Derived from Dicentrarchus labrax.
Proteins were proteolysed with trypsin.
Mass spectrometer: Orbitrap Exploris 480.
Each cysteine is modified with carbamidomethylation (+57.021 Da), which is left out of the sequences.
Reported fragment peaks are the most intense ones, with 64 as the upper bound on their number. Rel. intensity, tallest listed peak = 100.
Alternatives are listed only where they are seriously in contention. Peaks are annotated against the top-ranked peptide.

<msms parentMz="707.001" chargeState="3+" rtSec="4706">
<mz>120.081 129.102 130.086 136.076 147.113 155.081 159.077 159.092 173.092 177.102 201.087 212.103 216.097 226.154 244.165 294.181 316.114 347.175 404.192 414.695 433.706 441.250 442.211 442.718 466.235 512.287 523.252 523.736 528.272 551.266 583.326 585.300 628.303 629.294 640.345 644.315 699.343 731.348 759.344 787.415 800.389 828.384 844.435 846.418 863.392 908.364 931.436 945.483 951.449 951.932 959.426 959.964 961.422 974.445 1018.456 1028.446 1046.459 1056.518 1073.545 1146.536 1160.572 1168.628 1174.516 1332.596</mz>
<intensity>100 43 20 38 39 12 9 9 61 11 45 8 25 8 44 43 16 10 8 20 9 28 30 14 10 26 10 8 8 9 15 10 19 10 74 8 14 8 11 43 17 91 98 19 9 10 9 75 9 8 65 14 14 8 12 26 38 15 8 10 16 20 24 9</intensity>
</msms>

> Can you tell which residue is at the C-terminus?
The residue is lysine (K).

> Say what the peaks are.
y1 (147.113), y2 (294.181), y3 (441.250), y4 (512.287), y5 (583.326), y6 (640.345), y7 (787.415), y8 (844.435), y9 (945.483), y10 (1073.545), y11 (1160.572), y17++ (959.964), b2 (201.087), b3 (316.114), b5 (585.300), b6 (699.343), b7 (828.384), b7++ (414.695), b8 (959.426), b9 (1046.459), b9++ (523.736), b10 (1174.516), b12 (1332.596), y1-H2O (129.102), y1-NH3 (130.086), y10-NH3 (1056.518), y10-H2O++ (528.272), y14-NH3++ (759.344), y17-NH3++ (951.449), b9-H2O (1028.446), a2 (173.092), a7 (800.389), a8 (931.436), internal-TG (159.077), internal-SQ (216.097), internal-FGAA (347.175), imm(F) (120.081)

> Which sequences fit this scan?
AEDLRNEMSQTGFGAAFFK
Assignment confidence: secure
Other candidates: none in contention

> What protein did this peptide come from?
VWFA domain-containing protein (A0A8P4KMT6), residues 345 to 363; the same sequence is also encoded elsewhere (other genes: 2).

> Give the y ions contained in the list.
y1, y2, y3, y4, y5, y6, y7, y8, y9, y10, y11 and y17.